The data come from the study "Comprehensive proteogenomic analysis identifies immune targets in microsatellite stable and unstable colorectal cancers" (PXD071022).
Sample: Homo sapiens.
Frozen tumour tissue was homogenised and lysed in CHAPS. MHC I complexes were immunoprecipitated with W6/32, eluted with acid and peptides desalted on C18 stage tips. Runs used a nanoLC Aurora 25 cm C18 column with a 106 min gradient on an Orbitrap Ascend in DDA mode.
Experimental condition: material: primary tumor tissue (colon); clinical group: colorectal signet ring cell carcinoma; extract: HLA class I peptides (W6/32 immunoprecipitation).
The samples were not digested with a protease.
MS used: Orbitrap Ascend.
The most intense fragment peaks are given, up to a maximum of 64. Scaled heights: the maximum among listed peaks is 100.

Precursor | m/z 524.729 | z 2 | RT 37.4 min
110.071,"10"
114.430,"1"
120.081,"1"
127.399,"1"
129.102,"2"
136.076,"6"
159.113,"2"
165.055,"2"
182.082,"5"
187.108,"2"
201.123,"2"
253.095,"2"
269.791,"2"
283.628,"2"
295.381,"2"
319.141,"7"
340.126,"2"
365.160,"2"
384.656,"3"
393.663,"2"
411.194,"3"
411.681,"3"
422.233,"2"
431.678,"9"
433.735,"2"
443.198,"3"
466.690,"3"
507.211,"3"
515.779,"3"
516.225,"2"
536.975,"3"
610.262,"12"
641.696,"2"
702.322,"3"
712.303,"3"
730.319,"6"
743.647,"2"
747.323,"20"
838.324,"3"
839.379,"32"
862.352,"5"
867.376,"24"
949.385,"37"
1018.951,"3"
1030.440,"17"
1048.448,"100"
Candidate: VSDHSGFHY
Chance of being right: 0.99
PTMs: none
Chemical formula: C47H61N13O15
Theoretical neutral mass: 1047.4410 Da
Matched intensity: 80%
Bond coverage: 6 of 8
From protein: Protein prenyltransferase alpha subunit repeat-containing protein 1 (PTAR1, Q7Z6K3)
Precursor neutral mass: 1047.443 Da
Residues the ladder does not order: S5-F7
Annotation: {"Imm-H": 110.071, "Imm-F": 120.081, "Imm-Y": 136.076, "a2": 159.113, "y1": 182.082, "b2": 187.108, "DH internal": 253.095, "y2": 319.141, "SDH internal": 340.126, "y6-18^2": 365.160, "y7^2": 431.678, "y5": 610.262, "a7": 702.322, "b7-18": 712.303, "b7": 730.319, "y6": 747.323, "a8": 839.379, "y7": 862.352, "b8": 867.376, "y8": 949.385, "precursor": 1048.448}